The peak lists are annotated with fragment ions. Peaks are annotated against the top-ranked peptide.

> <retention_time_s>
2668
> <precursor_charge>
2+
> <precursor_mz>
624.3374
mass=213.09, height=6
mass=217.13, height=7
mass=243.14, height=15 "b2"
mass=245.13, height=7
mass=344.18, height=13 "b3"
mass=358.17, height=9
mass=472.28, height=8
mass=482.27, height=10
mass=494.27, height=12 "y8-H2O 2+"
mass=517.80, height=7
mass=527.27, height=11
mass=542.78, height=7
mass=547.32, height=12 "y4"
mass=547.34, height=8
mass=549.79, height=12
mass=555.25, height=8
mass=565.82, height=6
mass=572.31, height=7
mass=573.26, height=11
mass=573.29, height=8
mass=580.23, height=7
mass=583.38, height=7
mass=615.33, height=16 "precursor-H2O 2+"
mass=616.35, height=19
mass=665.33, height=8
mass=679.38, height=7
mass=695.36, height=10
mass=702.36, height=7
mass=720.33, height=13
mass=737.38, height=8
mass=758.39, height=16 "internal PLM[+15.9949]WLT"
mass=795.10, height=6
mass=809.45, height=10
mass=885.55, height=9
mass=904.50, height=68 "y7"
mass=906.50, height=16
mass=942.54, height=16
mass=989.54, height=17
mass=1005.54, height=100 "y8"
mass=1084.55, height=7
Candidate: IETPLM[+15.9949]WLTK 0.90
Modified residues: oxidation on M6 | Elemental formula: C58H94N12O16S | Calculated mass: 1246.6631 Da | Explained intensity: 46% | Bond coverage: 3 of 9 | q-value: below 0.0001 | Protein's organism: Caulobacter vibrioides | Measured neutral mass: 1246.660 Da | Stretches of unproven order: I1-E2, P4-M6, W7-K10

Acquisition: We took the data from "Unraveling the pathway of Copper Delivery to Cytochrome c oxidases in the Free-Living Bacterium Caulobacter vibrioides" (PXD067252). Sampled organism(s): Caulobacter vibrioides NA1000. The sample: strain: NA1000; material: whole cells. The sample was digested using trypsin. Instrument used: timsTOF Pro.